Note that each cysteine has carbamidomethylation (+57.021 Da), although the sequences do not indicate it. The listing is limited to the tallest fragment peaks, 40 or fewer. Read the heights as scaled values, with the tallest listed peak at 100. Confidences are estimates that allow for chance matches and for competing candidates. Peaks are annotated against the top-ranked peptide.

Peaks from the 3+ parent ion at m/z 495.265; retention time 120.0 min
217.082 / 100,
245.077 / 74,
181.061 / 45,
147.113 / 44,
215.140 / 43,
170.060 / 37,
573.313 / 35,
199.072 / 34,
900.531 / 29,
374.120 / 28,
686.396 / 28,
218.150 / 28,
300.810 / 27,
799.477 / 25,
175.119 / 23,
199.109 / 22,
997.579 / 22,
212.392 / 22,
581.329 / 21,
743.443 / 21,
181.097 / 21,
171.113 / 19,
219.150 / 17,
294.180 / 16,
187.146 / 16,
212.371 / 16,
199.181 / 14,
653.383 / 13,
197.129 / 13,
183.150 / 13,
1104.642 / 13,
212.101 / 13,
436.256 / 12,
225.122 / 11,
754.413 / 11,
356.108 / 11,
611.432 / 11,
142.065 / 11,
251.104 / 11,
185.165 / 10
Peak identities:
mz,ion
147.11,y1 +K
218.15,y2 +A
436.26,y4 +FA
573.31,y5 +H
686.40,y6 +L
799.48,y7 +L
900.53,y8 +T
997.58,y9 +P
245.08,b2 +DE
374.12,b3 +E
356.11,b3-H2O
217.08,a2
171.11,internal-PT-CO
181.10,internal-PT-H2O
197.13,internal-TL-H2O
199.11,internal-PT
215.14,internal-TL
Suggested sequence: DEELPTLLHFAAK 0.99
Protein: Phosphoinositide-3-kinase adaptor protein 1 (Pik3ap1, F1M784)
Location: 334-346
Species: Rattus norvegicus

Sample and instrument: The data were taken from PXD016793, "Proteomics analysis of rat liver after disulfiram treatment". The sample was obtained from Rattus norvegicus. The sample: strain: Sprague-Dawley; material: liver; treatment: disulfiram; dose: 100 mg/kg body weight; medium: standard diet; time: 12 weeks. Cleavage enzyme: trypsin. Acquired on Q Exactive with HCD.